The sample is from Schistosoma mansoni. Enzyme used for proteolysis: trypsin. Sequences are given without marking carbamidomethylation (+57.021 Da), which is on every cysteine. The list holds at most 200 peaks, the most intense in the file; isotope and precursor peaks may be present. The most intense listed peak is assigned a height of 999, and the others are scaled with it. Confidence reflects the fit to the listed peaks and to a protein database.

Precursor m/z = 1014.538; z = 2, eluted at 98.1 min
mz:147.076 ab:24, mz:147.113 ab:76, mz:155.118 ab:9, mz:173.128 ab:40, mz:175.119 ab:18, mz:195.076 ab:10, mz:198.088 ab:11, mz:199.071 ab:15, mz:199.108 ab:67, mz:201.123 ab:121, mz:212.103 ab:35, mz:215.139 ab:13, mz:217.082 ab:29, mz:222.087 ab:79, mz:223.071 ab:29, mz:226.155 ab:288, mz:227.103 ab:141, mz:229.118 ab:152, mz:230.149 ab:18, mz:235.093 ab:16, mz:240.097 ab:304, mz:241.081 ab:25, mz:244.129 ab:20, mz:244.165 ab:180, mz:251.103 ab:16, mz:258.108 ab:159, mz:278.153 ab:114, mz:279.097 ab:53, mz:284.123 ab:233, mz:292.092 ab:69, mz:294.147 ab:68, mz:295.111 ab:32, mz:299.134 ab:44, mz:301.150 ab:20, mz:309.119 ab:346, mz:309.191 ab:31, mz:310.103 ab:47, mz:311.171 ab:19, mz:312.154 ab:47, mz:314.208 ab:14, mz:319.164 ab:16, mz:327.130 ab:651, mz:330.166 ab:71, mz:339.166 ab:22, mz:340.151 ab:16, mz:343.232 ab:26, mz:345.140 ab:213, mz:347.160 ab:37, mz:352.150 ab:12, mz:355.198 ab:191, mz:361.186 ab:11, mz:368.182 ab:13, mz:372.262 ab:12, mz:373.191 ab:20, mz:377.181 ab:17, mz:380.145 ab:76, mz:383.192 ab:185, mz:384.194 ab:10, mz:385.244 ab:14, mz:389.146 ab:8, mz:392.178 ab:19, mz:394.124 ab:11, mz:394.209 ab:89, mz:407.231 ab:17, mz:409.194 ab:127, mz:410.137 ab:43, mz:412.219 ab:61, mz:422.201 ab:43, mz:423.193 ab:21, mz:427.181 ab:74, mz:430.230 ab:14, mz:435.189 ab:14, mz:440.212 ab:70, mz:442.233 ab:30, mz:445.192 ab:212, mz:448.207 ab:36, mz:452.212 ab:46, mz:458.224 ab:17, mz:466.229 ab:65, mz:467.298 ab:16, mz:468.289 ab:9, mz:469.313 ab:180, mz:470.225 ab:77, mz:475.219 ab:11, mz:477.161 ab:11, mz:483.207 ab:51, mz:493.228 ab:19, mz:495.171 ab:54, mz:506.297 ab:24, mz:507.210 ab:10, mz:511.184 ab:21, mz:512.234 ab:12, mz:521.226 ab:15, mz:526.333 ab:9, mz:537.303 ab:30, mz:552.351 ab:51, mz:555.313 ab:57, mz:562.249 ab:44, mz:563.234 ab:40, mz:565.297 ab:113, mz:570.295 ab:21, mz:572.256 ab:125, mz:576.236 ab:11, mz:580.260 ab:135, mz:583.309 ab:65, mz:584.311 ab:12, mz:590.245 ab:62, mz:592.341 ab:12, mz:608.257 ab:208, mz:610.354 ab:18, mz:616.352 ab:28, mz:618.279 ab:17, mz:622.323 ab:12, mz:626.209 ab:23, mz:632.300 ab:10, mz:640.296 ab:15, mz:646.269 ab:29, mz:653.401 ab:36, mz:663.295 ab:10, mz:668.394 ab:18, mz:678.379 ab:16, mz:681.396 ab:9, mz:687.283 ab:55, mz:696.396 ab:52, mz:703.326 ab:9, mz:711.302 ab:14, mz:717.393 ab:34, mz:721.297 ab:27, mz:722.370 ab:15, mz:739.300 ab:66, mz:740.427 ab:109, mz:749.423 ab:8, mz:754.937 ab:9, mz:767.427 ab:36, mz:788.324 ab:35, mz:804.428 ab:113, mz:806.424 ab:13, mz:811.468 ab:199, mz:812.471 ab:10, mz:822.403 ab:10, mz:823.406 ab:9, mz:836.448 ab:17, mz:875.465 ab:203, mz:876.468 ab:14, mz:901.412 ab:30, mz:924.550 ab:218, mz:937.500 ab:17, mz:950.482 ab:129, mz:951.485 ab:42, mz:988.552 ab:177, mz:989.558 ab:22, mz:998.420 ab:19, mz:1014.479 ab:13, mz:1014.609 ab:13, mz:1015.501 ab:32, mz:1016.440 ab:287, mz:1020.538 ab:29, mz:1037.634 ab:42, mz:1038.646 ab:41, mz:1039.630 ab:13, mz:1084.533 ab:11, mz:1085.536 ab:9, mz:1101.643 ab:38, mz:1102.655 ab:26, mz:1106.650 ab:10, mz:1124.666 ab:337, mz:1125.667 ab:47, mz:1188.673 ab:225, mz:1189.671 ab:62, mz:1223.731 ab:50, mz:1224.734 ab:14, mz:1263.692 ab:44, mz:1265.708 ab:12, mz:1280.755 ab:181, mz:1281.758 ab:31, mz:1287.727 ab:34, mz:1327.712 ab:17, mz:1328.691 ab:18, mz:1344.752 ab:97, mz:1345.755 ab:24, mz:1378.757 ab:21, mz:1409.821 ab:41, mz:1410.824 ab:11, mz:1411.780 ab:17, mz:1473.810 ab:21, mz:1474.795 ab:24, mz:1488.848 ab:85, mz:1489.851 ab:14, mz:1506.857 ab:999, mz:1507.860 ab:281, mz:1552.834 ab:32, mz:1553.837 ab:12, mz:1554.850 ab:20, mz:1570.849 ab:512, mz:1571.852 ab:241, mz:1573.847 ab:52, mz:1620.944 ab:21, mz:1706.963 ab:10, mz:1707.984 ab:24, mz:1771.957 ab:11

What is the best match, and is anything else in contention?
EQSLPEGVSIIASTM[Oxidation]PKPK [secure, 99%]

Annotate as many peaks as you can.
1506.857 -> y15-CH4SO+, 327.130 -> b3-H2O+, 1570.849 -> y15+, 1124.666 -> y11-CH4SO+, 240.097 -> b2-H2O+, 226.155 -> y2-H2O+, 1507.860 -> y15-CH4SO+ isotope, 1571.852 -> y15+ isotope, 284.123 -> int(PEG), 1188.673 -> y11+, 924.550 -> y9-CH4SO+, 345.140 -> b3+, 875.465 -> y8+, 811.468 -> y8-CH4SO+, 383.192 -> int(PEGV), 1280.755 -> y13-CH4SO+, 244.165 -> y2+, 469.313 -> y4+, 988.552 -> y9+, 258.108 -> b2+, 804.428 -> y7+, 740.427 -> y7-CH4SO+, 1344.752 -> y13+, 470.225 -> int(PEGVS), 147.113 -> y1+, 440.212 -> b4-H2O+, 583.309 -> int(PEGVSI), 1189.671 -> y11+ isotope, 552.351 -> y5-CH4SO+, 1223.731 -> y12-CH4SO+, 1125.667 -> y11-CH4SO+ isotope, 1037.634 -> y10-CH4SO+, 1038.646 -> y10-CH4SO+ isotope, 1101.643 -> y10+, 653.401 -> y6-CH4SO+, 1287.727 -> y12+, 717.393 -> y6+, 1552.834 -> y15-H2O+, 1281.758 -> y13-CH4SO+ isotope, 616.352 -> y5+, 1102.655 -> y10+ isotope, 241.081 -> b2-NH3+, 1345.755 -> y13+ isotope, 989.558 -> y9+ isotope, 1473.810 -> y14+, 373.191 -> int(M[Oxidation]PK), 1554.850 -> y15-H2O+ 2nd isotope, 244.129 -> int(GVS), 458.224 -> b4+, 1224.734 -> y12-CH4SO+ isotope, 314.208 -> int(SII), 876.468 -> y8+ isotope, 430.230 -> a4+, 385.244 -> int(SIIA), 1553.837 -> y15-H2O+ isotope, 584.311 -> int(PEGVSI) isotope, 372.262 -> y3+, 1706.963 -> y17-CH4SO+, 822.403 -> b8-H2O+, 812.471 -> y8-CH4SO+ isotope, 384.194 -> int(PEGV) isotope, 823.406 -> b8-H2O+ isotope

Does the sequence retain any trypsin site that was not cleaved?
Count: 0.